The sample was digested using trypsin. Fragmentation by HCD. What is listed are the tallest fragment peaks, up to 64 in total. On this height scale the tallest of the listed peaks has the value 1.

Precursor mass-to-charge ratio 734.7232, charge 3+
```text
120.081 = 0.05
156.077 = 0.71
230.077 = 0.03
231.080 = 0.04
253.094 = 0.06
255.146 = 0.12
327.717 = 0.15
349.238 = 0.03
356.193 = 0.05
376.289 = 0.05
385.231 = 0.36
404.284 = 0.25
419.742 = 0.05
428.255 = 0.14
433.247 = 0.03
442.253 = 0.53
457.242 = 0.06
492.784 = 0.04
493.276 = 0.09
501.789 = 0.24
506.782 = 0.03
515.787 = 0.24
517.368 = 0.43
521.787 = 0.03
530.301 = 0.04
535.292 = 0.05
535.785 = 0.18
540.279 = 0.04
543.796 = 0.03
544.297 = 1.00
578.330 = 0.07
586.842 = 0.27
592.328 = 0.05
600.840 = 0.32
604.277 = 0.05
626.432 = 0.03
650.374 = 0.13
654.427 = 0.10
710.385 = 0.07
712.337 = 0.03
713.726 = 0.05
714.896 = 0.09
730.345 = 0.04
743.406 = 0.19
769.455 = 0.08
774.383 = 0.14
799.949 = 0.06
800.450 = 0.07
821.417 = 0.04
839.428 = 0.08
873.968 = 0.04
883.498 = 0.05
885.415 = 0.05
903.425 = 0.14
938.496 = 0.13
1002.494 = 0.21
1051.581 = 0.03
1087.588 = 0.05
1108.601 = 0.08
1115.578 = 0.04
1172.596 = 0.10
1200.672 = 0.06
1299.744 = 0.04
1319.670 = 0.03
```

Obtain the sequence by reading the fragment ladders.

Neutral mass 2201.148 Da (precursor m/z 734.7232, 3+).

With water plus a proton (19.018) as the starting point, the y ladder from the C-terminus reads:
y1 156.077: +137.059 = H
y2 255.146: +99.069 = V
y3 356.193: +101.047 = T
y4 457.242: +101.049 = T
y5 604.277: +147.035 = M(+15.99)
y7 774.383: +170.106 = a mass that would fit A + V, or G + L/I
y8 903.425: +129.042 = E
y9 1002.494: +99.069 = V
y10 1115.578: +113.084 = L/I
y11 1172.596: +57.018 = G
y12 1319.670: +147.074 = F
Intact peptide (MH+) less the final y ion: 882.49 = residues not identified by this step

The b series is read from the N-terminus and starts from a proton (1.007):
b1 404.284: +403.277 = V with the terminal +304.21
b2 517.368: +113.084 = L/I
b3 654.427: +137.059 = H
b4 769.455: +115.028 = D
b5 883.498: +114.043 = N
b7 1087.588: +204.090 = a mass that would fit F + G
b8 1200.672: +113.084 = L/I
b9 1299.744: +99.072 = V

Result: [TMTpro]-VLHDNFGLVE[170.106]M[Oxidation]TTVH, incomplete where a mass is shown. Mass does not tell L from I, so L stands for either.

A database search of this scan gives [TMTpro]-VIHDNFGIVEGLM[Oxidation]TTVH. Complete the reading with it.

Gap 170.106 -> GL (170.106)
Total: 2201.148 Da calculated, 2201.148 Da from the precursor.

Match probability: 99%
Ion assignments:
ion	m/z
imm. F	120.081
y1+	156.077
int DN	230.077
int HD	253.094
y2+	255.146
b3++	327.717
y3+	356.193
a1+	376.289
b4++	385.231
b1+	404.284
b5-H2O++	433.247
b5++	442.253
y4+	457.242
b6-H2O++	506.782
b6++	515.787
b2+	517.368
b7-H2O++	535.292
b7-NH3++	535.785
y5-CH4SO+	540.279
b7++	544.297
b8-NH3++	592.328
b8++	600.840
y5+	604.277
a3+	626.432
b9++	650.374
b3+	654.427
y7-CH4SO+	710.385
b10++	714.896
b11++	743.406
b4+	769.455
y7+	774.383
b12++	799.949
b12++ iso1	800.450
y8-CH4SO+	839.428
b5+	883.498
y8-H2O+	885.415
y8+	903.425
y9-CH4SO+	938.496
y9+	1002.494
y10-CH4SO+	1051.581
b7+	1087.588
y11-CH4SO+	1108.601
y10+	1115.578
y11+	1172.596
b8+	1200.672
b9+	1299.744
y12+	1319.670